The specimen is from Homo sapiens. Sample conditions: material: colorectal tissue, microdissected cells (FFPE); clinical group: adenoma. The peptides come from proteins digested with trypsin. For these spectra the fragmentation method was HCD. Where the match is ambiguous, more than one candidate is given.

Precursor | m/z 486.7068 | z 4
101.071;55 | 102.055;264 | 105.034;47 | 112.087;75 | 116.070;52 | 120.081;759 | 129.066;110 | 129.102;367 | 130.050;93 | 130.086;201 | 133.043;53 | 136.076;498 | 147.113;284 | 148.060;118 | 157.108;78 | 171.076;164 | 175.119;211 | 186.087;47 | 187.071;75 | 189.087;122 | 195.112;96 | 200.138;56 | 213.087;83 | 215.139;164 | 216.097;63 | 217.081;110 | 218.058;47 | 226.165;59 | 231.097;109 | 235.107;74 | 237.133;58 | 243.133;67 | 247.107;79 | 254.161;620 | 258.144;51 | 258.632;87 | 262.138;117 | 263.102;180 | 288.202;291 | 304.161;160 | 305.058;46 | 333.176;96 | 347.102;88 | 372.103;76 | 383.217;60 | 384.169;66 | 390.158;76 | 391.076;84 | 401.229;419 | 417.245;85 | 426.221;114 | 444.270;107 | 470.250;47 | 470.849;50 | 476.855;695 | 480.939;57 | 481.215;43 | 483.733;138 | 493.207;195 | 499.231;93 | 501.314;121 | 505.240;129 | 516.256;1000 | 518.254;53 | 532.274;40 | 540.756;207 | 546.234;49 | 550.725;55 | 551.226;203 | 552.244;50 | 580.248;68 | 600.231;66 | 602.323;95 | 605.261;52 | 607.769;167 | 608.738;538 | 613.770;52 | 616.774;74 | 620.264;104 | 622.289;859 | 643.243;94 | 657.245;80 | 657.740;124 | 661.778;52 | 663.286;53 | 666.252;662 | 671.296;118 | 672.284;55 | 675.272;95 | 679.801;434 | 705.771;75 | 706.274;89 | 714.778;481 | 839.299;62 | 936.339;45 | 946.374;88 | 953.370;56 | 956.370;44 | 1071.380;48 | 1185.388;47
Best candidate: RPFDPN[+0.9840]DRC[+57.0215]YEC[+57.0215]GEK
Confidence: very high, 99%
Modifications: deamidation on N6, carbamidomethylation on C9 and carbamidomethylation on C12 | Elemental formula: C80H118N24O29S2 | Error: +2.2 ppm | Bond coverage: 11 of 14 | Measured neutral mass: 1942.798 Da | Stretches of unproven order: R1-P2, R8-C9, G13-E14
Explained peaks: y(1) at 147.11, y(3) at 333.18, y(4) at 493.21, y(4) 2+ at 247.11, y(8) 2+ at 551.23, y(9) 2+ at 608.74, y(10) 2+ at 666.25, y(11) 2+ at 714.78, y(11) 3+ at 476.86, b(2) at 254.16, b(3) at 401.23, b(4) at 516.26, b(4) 2+ at 258.63, b(9) 2+ at 580.25, b(10) 2+ at 661.78, y(1)-H2O at 129.10, y(1)-NH3 at 130.09, y(2)-H2O at 258.14, y(9)-NH3 2+ at 600.23, y(10)-H2O 2+ at 657.25, y(10)-NH3 2+ at 657.74, y(11)-H2O 2+ at 705.77, b(2)-NH3 at 237.13, b(3)-H2O at 383.22, b(4)-NH3 at 499.23, a(2) at 226.17, internal-GE at 187.07, internal-DP at 213.09, internal-C[+57.0215]G at 218.06, internal-FD-CO at 235.11, internal-FD at 263.10, internal-EC[+57.0215]G at 347.10, E immonium at 102.06, R-NH3 immonium at 112.09, F immonium at 120.08, C(cam) immonium at 133.04, Y immonium at 136.08, y(11)-H2O 2+ M+1 at 706.27